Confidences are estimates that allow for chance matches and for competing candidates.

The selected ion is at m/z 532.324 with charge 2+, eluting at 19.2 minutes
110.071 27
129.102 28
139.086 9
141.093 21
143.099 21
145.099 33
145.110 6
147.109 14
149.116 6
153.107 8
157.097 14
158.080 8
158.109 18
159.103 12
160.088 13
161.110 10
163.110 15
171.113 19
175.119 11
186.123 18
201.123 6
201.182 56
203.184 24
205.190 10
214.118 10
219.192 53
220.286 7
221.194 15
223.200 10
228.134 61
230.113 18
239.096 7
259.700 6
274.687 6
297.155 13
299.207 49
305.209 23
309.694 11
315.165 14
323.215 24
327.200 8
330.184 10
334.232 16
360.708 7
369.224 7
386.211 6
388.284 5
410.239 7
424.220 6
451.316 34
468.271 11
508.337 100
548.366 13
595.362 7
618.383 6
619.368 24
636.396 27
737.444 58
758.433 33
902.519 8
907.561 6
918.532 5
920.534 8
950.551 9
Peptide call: IGGVTQGK(+304.21), firm, 99%
PTMs: an iTRAQ 8-plex tag on K8; Formula: C39[13C]7H82N13[15N]O14; Calculated monoisotopic mass: 1062.6340 Da; Bond coverage: 7 of 7; Protein: Eukaryotic translation initiation factor 3 subunit G (C7M84_022326, A0A3R7QN85); Location: 176-183; Order taken from the database: none
Peak labels: 171.113 is b2, 214.118 is int(GGV), 228.134 is b3, 299.207 is a4, 305.209 is intact tag, 315.165 is int(GGVT), 327.200 is b4, 360.708 is y4-NH3 2+, 369.224 is y4 2+, 410.239 is b5-H2O, 451.316 is y1, 508.337 is y2, 618.383 is y3-H2O, 619.368 is y3-NH3, 636.396 is y3, 737.444 is y4, 950.551 is y7

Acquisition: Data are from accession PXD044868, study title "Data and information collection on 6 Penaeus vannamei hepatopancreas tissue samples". Sample organism: Penaeus vannamei. Sample conditions: material: hepatopancreas; treatment: white spot syndrome virus infection; time: 12 h post infection. Digestion protease: trypsin. The experiment used Q Exactive HF as its mass spectrometer.